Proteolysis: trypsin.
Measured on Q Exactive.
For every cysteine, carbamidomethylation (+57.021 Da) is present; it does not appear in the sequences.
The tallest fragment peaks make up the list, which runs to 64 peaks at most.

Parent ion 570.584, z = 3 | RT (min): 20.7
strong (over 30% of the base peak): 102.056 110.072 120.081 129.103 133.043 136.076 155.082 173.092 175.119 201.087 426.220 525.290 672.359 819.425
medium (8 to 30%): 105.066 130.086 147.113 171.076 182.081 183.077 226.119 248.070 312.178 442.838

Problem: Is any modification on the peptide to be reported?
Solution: No.

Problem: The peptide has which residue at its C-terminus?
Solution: R = arginine.

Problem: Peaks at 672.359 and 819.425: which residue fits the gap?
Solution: Difference 147.066, in line with phenylalanine (F) (residue mass 147.068).

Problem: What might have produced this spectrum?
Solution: EAAESCDQFFVNHR
Conf.: very high, 99%

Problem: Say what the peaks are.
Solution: 175.12 -> y1 +R, 312.18 -> y2 +H, 426.22 -> y3 +N, 525.29 -> y4 +V, 672.36 -> y5 +F, 819.43 -> y6 +F, 201.09 -> b2 +EA, 183.08 -> b2-H2O, 102.06 -> a1, 173.09 -> a2, 248.07 -> internal-SC, 110.07 -> immonium H, 120.08 -> immonium F, 133.04 -> immonium C(cam)

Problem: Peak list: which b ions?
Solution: b2.

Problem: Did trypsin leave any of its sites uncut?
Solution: None were missed.

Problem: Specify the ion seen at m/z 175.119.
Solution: At m/z 175.119 the ion is y1, which denotes the last residue (R), charge 1+.